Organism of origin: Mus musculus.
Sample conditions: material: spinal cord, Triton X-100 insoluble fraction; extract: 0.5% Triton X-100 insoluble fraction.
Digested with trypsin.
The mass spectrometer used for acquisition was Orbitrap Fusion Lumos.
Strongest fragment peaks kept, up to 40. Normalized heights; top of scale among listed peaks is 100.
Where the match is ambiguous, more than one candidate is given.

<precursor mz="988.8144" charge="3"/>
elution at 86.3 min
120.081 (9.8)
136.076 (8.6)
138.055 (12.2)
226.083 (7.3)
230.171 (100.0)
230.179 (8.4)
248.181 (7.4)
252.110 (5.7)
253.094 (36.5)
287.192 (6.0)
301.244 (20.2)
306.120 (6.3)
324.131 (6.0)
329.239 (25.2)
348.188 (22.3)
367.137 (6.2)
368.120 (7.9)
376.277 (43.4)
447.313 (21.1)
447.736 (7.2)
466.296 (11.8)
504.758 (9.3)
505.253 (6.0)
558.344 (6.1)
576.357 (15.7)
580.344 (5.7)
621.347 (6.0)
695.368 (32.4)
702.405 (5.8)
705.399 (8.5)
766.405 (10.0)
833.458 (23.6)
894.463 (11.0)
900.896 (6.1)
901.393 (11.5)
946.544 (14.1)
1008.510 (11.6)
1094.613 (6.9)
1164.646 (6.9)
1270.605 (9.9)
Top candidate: (+229.16)-VHNDAQNFDYDHDAFLGAEEAK(+229.16) (secure)
Modified residues: a TMT 6/10/11-plex tag on the N-terminus and a TMT 6/10/11-plex tag on K22
Formula: C125[13C]8H192N32[15N]2O43
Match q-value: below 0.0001
From protein: Calumenin (Calu, O35887)
Precursor neutral mass: 2963.421 Da
Residues whose order the peaks leave open: F8-D9, Y10-D13, A14-F15, G17-A18
Ions assigned:
120.081 (9.8) imm(F)
136.076 (8.6) imm(Y)
138.055 (12.2) ?
226.083 (7.3) ?
230.171 (100.0) whole tag
230.179 (8.4) ?
248.181 (7.4) ?
252.110 (5.7) internal-HN
253.094 (36.5) internal-DH
287.192 (6.0) ?
301.244 (20.2) a1
306.120 (6.3) ?
324.131 (6.0) internal-HDA
329.239 (25.2) b1
348.188 (22.3) b4++
367.137 (6.2) internal-HND
368.120 (7.9) internal-DHD
376.277 (43.4) y1
447.313 (21.1) y2
447.736 (7.2) b6++
466.296 (11.8) b2
504.758 (9.3) b7++
505.253 (6.0) ?
558.344 (6.1) y3-H2O
576.357 (15.7) y3
580.344 (5.7) b3
621.347 (6.0) ?
695.368 (32.4) b4
702.405 (5.8) ?
705.399 (8.5) y4
766.405 (10.0) b5
833.458 (23.6) y6
894.463 (11.0) b6
900.896 (6.1) b13++
901.393 (11.5) b13++ M+1
946.544 (14.1) y7
1008.510 (11.6) b7
1094.613 (6.9) ?
1164.646 (6.9) y9
1270.605 (9.9) b9